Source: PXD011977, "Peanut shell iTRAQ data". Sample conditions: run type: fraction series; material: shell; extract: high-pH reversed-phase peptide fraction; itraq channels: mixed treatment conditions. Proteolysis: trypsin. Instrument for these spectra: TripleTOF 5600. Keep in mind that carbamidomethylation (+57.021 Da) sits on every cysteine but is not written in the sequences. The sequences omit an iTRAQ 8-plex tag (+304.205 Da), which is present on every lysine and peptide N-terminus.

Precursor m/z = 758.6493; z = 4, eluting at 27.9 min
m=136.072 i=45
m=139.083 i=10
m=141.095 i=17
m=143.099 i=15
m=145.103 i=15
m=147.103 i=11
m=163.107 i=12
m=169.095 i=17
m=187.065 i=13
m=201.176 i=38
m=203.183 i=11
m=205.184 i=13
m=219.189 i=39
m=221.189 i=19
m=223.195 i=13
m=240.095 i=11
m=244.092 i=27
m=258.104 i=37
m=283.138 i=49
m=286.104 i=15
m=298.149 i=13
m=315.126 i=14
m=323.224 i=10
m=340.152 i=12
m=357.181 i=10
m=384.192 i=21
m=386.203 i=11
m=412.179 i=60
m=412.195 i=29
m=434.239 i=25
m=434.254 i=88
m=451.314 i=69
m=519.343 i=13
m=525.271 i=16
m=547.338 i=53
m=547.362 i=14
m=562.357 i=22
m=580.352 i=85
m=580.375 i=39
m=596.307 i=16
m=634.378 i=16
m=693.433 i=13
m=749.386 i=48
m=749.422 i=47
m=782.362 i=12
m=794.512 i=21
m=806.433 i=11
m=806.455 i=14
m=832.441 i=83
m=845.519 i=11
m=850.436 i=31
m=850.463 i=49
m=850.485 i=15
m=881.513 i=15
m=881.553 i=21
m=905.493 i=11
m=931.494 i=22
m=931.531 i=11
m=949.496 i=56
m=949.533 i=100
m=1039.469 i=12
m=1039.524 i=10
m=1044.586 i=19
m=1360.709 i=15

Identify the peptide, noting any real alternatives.
EISDTVPANEIAGEQEYSTLEK
How sure: almost certain
Close rivals: none

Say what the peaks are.
| m/z | ion |
|---|---|
| 451.314 | y1+ |
| 580.352 | y2+ |
| 693.433 | y3+ |
| 881.513 | y5+ |
| 1044.586 | y6+ |
| 434.254 | b1+ |
| 547.338 | b2+ |
| 634.378 | b3+ |
| 749.386 | b4+ |
| 850.436 | b5+ |
| 949.533 | b6+ |
| 1360.709 | b10+ |
| 562.357 | y2-H2O+ |
| 832.441 | b5-H2O+ |
| 931.494 | b6-H2O+ |
| 519.343 | a2+ |
| 169.095 | int(PA) |
| 240.095 | int(EQ-H2O) |
| 244.092 | int(NE) |
| 258.104 | int(EQ) |
| 283.138 | int(PAN) |
| 315.126 | int(ANE) |
| 412.179 | int(PANE) |
| 136.072 | imm(Y) |

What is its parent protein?
NADP-dependent oxidoreductase domain-containing protein (Ahy_B09g100165, A0A444XW20), residues 311 to 332 (other genes whose proteins hold it: 2).

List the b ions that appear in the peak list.
b1, b2, b3, b4, b5, b6 and b10.